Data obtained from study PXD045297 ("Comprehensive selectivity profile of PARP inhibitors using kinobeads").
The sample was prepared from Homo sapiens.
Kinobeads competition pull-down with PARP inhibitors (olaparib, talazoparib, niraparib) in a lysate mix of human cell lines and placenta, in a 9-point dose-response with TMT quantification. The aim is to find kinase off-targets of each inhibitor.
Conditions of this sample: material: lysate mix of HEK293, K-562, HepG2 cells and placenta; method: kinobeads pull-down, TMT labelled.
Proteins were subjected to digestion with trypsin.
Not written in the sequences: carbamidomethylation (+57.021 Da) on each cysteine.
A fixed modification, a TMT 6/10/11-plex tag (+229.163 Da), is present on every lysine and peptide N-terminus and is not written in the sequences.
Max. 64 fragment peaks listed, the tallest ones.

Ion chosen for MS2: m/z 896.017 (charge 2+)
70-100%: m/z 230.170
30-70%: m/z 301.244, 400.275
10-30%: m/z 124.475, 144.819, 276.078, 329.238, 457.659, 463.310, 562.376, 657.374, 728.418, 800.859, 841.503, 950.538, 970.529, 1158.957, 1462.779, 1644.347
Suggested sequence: VAQEAIESLSASK
Certainty: high, 99%
Other candidates: none found
Modifications: only the fixed ones
Matched intensity: 77%
Bonds covered: 7 of 12
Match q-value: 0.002
Source protein: Dual serine/threonine and tyrosine protein kinase (DSTYK, Q6XUX3)
Protein's organism: Homo sapiens
Peak labels:
ion	m/z
y2	463.310
y7	950.538
y12	1462.779
b1	329.238
b2	400.275
b4	657.374
b5	728.418
b6	841.503
b7	970.529
a1	301.244
whole tag	230.170